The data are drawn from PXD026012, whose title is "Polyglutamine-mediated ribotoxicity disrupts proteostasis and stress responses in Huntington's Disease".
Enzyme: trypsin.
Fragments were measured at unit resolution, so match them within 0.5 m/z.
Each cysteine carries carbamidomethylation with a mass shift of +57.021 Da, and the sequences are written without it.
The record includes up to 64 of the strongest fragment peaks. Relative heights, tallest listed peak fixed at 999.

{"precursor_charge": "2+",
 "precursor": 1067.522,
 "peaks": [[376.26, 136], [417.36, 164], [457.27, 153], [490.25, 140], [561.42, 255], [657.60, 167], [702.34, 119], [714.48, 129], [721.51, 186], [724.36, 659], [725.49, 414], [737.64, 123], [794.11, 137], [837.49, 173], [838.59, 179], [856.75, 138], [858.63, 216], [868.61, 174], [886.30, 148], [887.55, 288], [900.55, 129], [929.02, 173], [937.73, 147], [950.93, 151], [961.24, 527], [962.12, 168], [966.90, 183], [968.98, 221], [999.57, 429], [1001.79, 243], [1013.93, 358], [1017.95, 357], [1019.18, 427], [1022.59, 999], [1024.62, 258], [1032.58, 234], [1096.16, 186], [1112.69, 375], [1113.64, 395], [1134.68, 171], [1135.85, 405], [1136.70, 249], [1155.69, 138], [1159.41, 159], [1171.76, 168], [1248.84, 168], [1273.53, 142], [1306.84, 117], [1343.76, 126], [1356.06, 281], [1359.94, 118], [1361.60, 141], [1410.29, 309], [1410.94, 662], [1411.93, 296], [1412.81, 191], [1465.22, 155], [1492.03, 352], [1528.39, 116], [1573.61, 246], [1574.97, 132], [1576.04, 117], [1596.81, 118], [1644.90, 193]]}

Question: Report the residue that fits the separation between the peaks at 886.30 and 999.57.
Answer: Subtraction gives 113.27, which matches the residue mass of leucine or isoleucine (L/I) (113.08).

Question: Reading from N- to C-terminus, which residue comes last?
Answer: Lysine, K.

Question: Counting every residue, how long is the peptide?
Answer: 19 residues long.

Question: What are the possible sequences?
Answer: [+43.0058]-GLWGGEGWILGQIYANNDK
Estimated probability: 0.90

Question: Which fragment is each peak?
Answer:
y3 376.26
y4 490.25
y5 561.42
y6 724.36
y7 837.49
y9 1022.59
y10 1135.85
y11 1248.84
y13 1492.03
y17++ 961.24
y18++ 1017.95
b4 457.27
b8 886.30
b9 999.57
b10 1112.69
b13 1410.94
b15 1644.90
a8 858.63
y10 isotope 1136.70
b13 isotope 1411.93

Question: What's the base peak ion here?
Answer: At m/z 1022.59 the ion is y9, which denotes the last 9 residues (GQIYANNDK), charge 1+.